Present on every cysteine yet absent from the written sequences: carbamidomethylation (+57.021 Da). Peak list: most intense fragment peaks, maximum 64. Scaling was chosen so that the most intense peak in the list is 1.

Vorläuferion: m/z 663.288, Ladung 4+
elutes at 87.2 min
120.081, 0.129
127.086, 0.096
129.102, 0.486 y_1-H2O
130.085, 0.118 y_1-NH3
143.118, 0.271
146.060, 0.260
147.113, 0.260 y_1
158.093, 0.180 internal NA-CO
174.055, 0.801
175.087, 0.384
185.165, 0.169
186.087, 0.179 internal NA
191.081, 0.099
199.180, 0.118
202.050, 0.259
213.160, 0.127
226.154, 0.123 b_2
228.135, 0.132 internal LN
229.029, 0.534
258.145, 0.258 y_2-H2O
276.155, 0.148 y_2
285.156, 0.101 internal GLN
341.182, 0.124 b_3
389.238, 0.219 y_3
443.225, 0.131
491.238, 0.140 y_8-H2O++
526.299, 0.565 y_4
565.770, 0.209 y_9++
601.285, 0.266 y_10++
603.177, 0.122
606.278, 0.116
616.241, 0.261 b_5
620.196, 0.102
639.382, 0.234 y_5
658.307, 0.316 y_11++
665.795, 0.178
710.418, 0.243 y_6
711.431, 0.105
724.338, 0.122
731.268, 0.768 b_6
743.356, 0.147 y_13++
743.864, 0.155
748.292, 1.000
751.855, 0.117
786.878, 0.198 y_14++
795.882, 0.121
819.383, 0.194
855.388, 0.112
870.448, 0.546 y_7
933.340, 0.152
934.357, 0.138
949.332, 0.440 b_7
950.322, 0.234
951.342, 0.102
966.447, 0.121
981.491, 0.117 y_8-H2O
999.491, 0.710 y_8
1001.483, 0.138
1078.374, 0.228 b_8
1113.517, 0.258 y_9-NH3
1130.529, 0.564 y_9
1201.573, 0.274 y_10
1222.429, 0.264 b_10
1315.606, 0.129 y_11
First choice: KPDCDDW(diox)ESGLNAMECALHLEK (0.90)
Mods: dioxidation on W7; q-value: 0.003; Measured neutral mass: 2649.123 Da; Stretches of unproven order: K1-P2, C4-D5

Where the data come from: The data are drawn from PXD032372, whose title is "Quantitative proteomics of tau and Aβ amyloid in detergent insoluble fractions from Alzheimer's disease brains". The sample was prepared from Homo sapiens. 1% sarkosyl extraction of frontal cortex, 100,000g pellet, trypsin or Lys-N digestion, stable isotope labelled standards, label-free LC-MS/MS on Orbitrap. Conditions of this sample: material: frontal cortex; clinical group: Alzheimer's disease. Enzymatic digestion was performed using trypsin. Setup: Orbitrap Eclipse, HCD.